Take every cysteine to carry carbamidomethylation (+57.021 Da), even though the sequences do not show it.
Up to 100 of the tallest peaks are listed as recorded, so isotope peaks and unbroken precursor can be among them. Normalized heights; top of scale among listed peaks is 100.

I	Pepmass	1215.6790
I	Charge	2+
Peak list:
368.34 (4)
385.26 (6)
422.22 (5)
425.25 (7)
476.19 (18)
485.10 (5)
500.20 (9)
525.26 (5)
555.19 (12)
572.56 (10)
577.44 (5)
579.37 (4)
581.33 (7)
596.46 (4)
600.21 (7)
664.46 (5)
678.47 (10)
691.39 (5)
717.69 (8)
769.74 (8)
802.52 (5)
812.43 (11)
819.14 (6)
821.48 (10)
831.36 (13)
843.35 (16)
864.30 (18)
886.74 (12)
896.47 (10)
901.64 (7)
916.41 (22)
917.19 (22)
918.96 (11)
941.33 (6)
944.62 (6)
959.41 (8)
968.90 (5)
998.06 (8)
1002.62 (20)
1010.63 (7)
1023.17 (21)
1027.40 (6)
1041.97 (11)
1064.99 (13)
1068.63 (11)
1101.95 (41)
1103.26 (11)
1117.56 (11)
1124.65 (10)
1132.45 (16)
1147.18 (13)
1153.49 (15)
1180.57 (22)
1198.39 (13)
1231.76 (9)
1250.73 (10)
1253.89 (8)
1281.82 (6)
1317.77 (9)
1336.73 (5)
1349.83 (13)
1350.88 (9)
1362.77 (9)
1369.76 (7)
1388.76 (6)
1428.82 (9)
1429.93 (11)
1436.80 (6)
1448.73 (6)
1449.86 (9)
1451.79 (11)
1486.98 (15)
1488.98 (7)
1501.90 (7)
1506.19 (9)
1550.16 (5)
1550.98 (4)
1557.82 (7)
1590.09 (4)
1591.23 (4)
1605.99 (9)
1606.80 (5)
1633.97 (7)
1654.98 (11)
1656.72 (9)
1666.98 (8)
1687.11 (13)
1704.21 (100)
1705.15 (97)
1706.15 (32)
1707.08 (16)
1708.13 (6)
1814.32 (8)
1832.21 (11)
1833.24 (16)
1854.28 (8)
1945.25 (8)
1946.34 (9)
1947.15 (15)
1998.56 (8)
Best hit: VETGVIKPGTVVTFGPTGLTTEVK
Assignment confidence: very high
Mods: none; Calculated mass: 2429.3417 Da; Error: +0.7 ppm; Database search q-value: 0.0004; Measured neutral mass: 2429.343 Da
Labelled peaks: 476.19 y4, 577.44 y5, 581.33 b6-H2O, 1002.62 y10, 1101.95 y22++, 1180.57 b12, 1250.73 y12, 1253.89 a13, 1281.82 b13, 1349.83 y13, 1350.88 y13 13C, 1428.82 b14, 1448.73 y14, 1666.98 b17-NH3, 1704.21 y17, 1705.15 y17 13C, 1832.21 y18, 1854.28 b19, 1945.25 y19, 1946.34 y19 13C

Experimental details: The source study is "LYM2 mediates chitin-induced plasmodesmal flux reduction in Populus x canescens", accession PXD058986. Sample origin: Populus tremula x Populus alba. Recorded for this sample: strain: INRA 717-1B4; material: leaf; extract: chitin bead affinity pull-down, SDS-PAGE gel slice in-gel tryptic digest. The digesting enzyme was trypsin. Analysis was carried out on LTQ Orbitrap Velos. Fragment masses are of low resolution, good to about 0.5 m/z.